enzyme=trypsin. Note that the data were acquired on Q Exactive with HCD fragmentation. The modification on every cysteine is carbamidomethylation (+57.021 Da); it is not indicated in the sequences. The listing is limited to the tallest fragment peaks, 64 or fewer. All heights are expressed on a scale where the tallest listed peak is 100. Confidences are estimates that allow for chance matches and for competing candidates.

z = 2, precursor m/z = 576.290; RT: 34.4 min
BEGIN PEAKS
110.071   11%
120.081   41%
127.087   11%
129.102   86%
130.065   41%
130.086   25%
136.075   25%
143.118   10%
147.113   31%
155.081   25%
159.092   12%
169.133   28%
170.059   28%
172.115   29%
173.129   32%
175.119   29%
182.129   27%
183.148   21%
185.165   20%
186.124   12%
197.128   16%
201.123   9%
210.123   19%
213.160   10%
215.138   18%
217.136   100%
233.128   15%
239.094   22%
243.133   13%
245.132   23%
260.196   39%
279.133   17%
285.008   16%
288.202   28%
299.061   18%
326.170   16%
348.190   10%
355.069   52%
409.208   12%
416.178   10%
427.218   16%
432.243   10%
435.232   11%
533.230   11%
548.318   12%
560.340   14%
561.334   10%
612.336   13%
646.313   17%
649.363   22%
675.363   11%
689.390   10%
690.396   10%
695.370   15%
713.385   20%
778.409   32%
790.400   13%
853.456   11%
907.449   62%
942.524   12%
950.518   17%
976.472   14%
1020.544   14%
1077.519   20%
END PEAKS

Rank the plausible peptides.
MLEETIRPY - confident

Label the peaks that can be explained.
217.136 (a2), 907.449 (y7), 778.409 (y6), 136.075 (Imm-Y), 245.132 (b2), 649.363 (y5), 279.133 (y2), 1020.544 (y8), 548.318 (y4), 435.232 (y3)

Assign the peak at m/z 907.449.
The signal at m/z 907.449 corresponds to y7, namely the last 7 residues (EETIRPY), charge 1+.

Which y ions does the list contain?
y2, y3, y4, y5, y6, y7 and y8.

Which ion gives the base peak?
m/z 217.136 is assigned as a2, that is, the first 2 residues (ML), charge 1+, minus CO.

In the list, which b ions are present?
b2.